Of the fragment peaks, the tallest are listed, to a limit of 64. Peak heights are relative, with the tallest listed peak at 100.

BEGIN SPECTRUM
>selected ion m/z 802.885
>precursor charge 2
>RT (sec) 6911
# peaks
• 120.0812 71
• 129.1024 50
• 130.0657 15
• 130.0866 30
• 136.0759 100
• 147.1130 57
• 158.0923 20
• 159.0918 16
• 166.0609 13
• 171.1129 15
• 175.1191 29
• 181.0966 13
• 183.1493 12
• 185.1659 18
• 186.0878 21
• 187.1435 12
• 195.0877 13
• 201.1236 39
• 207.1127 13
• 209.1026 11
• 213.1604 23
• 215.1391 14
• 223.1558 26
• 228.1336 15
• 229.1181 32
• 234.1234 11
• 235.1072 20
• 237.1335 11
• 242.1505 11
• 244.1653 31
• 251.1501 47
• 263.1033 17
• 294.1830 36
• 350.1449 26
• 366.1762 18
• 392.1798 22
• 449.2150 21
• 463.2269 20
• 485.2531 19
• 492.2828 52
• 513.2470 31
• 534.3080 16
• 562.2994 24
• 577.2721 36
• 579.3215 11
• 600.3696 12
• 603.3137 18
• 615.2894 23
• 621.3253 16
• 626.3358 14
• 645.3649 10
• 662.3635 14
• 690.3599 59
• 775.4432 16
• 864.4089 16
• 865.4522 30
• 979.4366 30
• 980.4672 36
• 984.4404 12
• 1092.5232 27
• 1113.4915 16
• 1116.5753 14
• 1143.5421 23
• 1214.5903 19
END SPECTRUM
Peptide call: FDIHLDAGDEPTFK (confidence 99%)
Molecular formula: C73H105N17O24
Theoretical neutral mass: 1603.7518 Da
Source protein: Arrestin C-terminal-like domain-containing protein (arrd-25, Q17624)
Taxon: Caenorhabditis elegans
Observed mass: 1603.755 Da
Order not fixed by the main ion series: F1-D2, A7-D9, P11-T12
What each peak is:
* 120.0812 = imm(F)
* 147.1130 = y1
* 492.2828 = y4
* 129.1024 = y1-H2O
* 294.1830 = y2
* 513.2470 = b4
* 130.0866 = y1-NH3
* 979.4366 = y9
* 1092.5232 = y10
* 615.2894 = y11++
* 235.1072 = a2
* 485.2531 = a4
* 603.3137 = y5-H2O
* 366.1762 = int DIH
* 263.1033 = b2
* 621.3253 = y5
* 864.4089 = y8
* 1113.4915 = b10
* 626.3358 = b5
* 984.4404 = b9

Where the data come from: The study covers Caenorhabditis elegans and Homo sapiens. The sample was digested using trypsin. The fragmentation method was HCD, and the measurements were made on Q Exactive HF.